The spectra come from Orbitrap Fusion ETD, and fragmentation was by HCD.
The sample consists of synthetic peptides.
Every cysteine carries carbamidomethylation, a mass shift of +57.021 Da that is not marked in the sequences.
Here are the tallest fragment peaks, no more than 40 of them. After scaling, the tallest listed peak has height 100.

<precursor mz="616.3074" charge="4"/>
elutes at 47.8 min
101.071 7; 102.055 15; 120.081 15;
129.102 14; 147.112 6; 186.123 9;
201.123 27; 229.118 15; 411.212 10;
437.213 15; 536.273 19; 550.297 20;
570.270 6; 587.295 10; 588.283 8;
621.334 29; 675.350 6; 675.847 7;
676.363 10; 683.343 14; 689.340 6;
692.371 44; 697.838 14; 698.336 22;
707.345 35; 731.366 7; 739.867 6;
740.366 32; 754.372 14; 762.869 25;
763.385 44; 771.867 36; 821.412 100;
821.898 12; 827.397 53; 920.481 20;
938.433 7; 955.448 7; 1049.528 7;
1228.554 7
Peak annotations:
mz,ion
147.112,y1 +K
536.273,y4 +EM[Oxidation]L
683.343,y5 +F
740.366,y6 +G
827.397,y7 +S
955.448,y8 +Q
707.345,y12^2+
771.867,y13^2+ +E
229.118,b2 +DL
437.213,b4 +AH
550.297,b5 +L
621.334,b6 +A
692.371,b7 +A
821.412,b8 +E
411.212,b8^2+
920.481,b9 +V
1049.528,b10 +E
697.838,b13^2+ +GKC
129.102,y1-18
676.363,y6-64
938.433,y8-17
675.350,y12-64^2+
698.336,y12-18^2+
739.867,y13-64^2+
762.869,y13-18^2+
201.123,a2
186.123,internal-GK
101.071,imm(Q)
102.055,imm(E)
120.081,imm(F)
675.847,y12-64^2+ 13C
First choice: DLAHLAAEVEGKCLQSGFEM[Oxidation]LK
ID confidence: very high, 99%
Modifications: oxidation on M20 | Molecular formula: C106H172N28O35S2 | Theoretical neutral mass: 2461.1981 Da | Backbone bonds with an ion: 15 of 21 | Order not fixed by the main ion series: D1-L2, A3-H4, G11-C13, E19-L21